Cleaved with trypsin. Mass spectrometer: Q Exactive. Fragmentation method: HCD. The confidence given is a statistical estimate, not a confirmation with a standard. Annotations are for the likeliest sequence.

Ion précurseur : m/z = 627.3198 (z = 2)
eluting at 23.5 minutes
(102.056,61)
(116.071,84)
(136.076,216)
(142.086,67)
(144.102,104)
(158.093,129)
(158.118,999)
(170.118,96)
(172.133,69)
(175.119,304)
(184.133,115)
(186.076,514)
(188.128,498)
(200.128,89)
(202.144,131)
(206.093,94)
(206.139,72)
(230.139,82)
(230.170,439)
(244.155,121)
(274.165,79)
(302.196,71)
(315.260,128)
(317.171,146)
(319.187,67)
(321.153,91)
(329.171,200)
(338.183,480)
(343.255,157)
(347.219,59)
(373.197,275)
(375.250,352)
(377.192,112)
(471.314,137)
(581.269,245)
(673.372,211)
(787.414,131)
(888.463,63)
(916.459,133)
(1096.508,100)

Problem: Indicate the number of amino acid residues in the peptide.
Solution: Peptide length = 8 residues.

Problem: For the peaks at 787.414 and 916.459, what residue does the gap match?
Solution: A difference of 129.045 is observed; it matches glutamate (E), residue mass 129.043.

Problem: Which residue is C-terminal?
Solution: That is arginine (R).

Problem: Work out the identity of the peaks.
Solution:
175.119,y1
338.183,y2
581.269,y4
343.255,b1
471.314,b2
673.372,b4
787.414,b5
916.459,b6
158.093,y1-NH3
321.153,y2-NH3
315.260,a1
888.463,a6
102.056,E immonium
136.076,Y immonium
230.170,cleaved tag

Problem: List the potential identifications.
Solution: [TMT6plex]-LQSDNEYR
Match probability: 0.99
Competing matches: none close

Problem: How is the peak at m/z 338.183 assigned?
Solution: The signal at m/z 338.183 is annotated y2: the last 2 residues (YR), charge 1+.